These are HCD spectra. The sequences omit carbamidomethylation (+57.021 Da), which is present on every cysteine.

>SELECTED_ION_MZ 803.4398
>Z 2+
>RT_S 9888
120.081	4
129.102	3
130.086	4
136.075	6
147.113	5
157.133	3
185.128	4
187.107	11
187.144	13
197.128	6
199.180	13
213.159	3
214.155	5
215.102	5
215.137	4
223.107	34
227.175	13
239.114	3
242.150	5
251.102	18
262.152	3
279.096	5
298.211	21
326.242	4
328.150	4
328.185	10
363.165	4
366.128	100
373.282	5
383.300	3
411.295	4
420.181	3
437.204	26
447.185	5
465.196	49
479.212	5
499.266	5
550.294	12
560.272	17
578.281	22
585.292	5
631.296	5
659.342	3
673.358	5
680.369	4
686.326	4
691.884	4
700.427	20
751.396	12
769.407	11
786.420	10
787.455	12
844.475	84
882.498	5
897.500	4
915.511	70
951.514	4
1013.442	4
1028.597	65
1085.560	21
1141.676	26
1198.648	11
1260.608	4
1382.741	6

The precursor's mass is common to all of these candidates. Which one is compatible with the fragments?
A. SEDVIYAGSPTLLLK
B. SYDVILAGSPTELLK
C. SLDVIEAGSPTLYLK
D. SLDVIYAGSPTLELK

Option B, SYDVILAGSPTELLK.

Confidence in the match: very strong, 99%
What each peak is:
m/z 129.102: y1-18
m/z 130.086: y1-17
m/z 136.075: immonium Y
m/z 147.113: y1
m/z 157.133: LA-28 internal
m/z 185.128: LA internal
m/z 187.107: DV-28 internal
m/z 199.180: IL-28 internal
m/z 213.159: VI internal
m/z 215.102: DV internal
m/z 223.107: a2
m/z 227.175: IL internal
m/z 242.150: LAG internal
m/z 251.102: b2
m/z 279.096: YD internal
m/z 298.211: ILA internal
m/z 326.242: VIL internal
m/z 328.150: PTE internal
m/z 328.185: DVI internal
m/z 366.128: b3
m/z 373.282: y3
m/z 437.204: a4
m/z 447.185: b4-18
m/z 465.196: b4
m/z 560.272: b5-18
m/z 578.281: b5
m/z 673.358: b6-18
m/z 700.427: y6
m/z 787.455: y7
m/z 844.475: y8
m/z 897.500: y9-18
m/z 915.511: y9
m/z 1028.597: y10
m/z 1141.676: y11